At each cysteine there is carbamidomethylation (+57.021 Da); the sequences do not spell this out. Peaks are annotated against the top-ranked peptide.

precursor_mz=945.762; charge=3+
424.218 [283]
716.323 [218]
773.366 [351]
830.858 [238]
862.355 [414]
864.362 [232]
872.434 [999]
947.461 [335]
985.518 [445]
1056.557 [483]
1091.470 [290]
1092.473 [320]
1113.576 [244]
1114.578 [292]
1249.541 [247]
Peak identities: 424.218 = y3, 716.323 = y5, 773.366 = b7, 872.434 = b8, 985.518 = b9, 1056.557 = b10, 1091.470 = y8, 1092.473 = y8 isotope, 1113.576 = b11, 1114.578 = b11 isotope, 1249.541 = y10
Putative IDs:
#1 KGETEEVVIAGPTCDSADIM[Oxidation]YENYK - 0.90
Modified residues: oxidation on M20; Intensity explained: 77%; Cleavages seen: 9 of 24; Measured neutral mass: 2834.264 Da

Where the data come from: The sample: material: biological traces on historical clothing; extract: SDS-PAGE single band, trypsin digest. For digestion, trypsin was used. Spectra from Orbitrap Astral.